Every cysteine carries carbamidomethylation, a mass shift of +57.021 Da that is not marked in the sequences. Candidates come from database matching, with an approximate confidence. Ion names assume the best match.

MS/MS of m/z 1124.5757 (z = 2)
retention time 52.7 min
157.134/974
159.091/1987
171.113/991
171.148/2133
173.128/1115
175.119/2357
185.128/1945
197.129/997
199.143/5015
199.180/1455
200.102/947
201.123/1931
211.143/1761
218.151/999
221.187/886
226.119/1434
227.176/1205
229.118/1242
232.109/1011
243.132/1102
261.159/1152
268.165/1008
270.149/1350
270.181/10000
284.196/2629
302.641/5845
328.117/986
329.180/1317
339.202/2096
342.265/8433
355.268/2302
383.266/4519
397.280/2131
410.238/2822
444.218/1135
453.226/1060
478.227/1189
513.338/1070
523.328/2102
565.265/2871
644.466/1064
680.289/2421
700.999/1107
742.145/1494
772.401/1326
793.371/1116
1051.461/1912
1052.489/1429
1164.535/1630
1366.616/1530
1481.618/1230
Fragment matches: {"y2+": 218.151, "y4+": 478.227, "y5+": 565.265, "y6+": 680.289, "y7+": 793.371, "y9+": 1051.461, "y10+": 1164.535, "y12+": 1366.616, "b2+": 199.143, "b3+": 270.181, "b4+": 383.266, "y2-NH3+": 201.123, "y3-H2O+": 329.180, "a2+": 171.148, "a4+": 355.268, "int VAL": 284.196, "int VALI": 397.280}
Sequence: VVALISALDMALEELDSMEAK
Conf.: firm
Formula: C97H166N22O34S2
Monoisotopic mass: 2247.1378 Da
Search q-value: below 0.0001
Measured neutral mass: 2247.137 Da

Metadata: Sample source (organism): Echinococcus multilocularis. Digestion of the proteins employed trypsin. The method of fragmentation was HCD.